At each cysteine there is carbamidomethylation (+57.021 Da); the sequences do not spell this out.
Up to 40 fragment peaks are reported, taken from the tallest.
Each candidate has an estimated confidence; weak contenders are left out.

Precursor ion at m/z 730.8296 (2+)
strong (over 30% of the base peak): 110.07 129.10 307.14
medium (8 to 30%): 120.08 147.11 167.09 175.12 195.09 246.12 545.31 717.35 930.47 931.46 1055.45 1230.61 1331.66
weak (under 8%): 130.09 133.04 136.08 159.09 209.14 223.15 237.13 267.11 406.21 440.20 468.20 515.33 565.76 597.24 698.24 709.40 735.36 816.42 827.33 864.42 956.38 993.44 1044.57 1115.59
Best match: SWGHEETEVVCK
Certainty: secure, 99%
Could also be: nothing close
Modifications: only the fixed ones | Formula: C62H93N17O22S | Monoisotopic mass: 1459.6402 Da | Error: +3.1 ppm | Intensity explained: 69% | Bonds covered: 9 of 11 | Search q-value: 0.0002
Peak annotations:
* 110.07 = Imm-H
* 129.10 = y1-H2O
* 307.14 = y2
* 195.09 = internal-GH
* 1055.45 = b9
* 717.35 = y6-H2O
* 147.11 = y1
* 167.09 = internal-GH-CO
* 246.12 = a2
* 406.21 = y3
* 956.38 = b8
* 993.44 = y8
* 267.11 = internal-HE
* 597.24 = b5
* 130.09 = y1-NH3
* 864.42 = y7
* 133.04 = Imm-C(cam)
* 565.76 = y9(2+)
* 827.33 = b7
* 159.09 = Imm-W
* 440.20 = a4
* 735.36 = y6
* 468.20 = b4

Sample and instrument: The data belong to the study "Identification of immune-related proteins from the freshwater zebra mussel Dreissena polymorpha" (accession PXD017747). Species sampled: Dreissena polymorpha. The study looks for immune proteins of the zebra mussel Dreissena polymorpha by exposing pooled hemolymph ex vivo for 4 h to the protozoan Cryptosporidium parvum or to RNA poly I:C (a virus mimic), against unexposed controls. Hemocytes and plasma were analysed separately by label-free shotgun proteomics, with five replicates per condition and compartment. Proteolytic enzyme: trypsin. MS used: Q Exactive HF.